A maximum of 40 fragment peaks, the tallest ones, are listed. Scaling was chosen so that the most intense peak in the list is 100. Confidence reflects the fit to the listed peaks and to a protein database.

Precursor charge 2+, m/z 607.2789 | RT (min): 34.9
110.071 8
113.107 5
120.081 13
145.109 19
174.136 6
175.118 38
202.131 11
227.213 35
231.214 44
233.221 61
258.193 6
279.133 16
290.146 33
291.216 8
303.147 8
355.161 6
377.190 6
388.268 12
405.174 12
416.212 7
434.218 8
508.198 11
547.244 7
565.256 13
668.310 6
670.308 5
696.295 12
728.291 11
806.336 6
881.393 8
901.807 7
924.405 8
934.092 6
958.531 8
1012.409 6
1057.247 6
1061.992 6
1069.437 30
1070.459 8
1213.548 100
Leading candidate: [iTRAQ4plex]-GMTMMLN[Deamidated]DR (high, 99%)
Modified residues: an iTRAQ 4-plex tag on the N-terminus and deamidation on N7
Bonds covered: 8 of 8
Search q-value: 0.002
Neutral mass: 1212.543 Da
Residues whose order the peaks leave open: none
Marked peaks: 145.109 is tag ion | 174.136 is a1 | 175.118 is y1 | 202.131 is b1 | 290.146 is y2 | 405.174 is y3 | 416.212 is b3-H2O | 434.218 is b3 | 547.244 is b4-H2O | 565.256 is b4 | 696.295 is b5 | 881.393 is y7 | 924.405 is b7 | 1012.409 is y8 | 1213.548 is p

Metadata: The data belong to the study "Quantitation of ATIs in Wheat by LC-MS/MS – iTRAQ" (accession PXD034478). Species in the dataset: Triticum aestivum and Triticum turgidum subsp. durum. Flour extracted with 50% 1-propanol/Tris/DTT (total extractable protein), acetone precipitation, trypsin digestion, iTRAQ 4-plex labelling, high-pH RP fractionation into 12 fractions, nanoLC on PepMap C18 with Q Exactive HF DDA. Experimental condition: material: wholemeal flour (grain); extract: total extractable protein (50% 1-propanol, Tris-HCl, DTT), tryptic peptides; itraq mix: control cultivar (114, 116) and ATI-silenced line (115, 117). The proteins had been digested by trypsin. Mass spectrometer used: Q Exactive HF.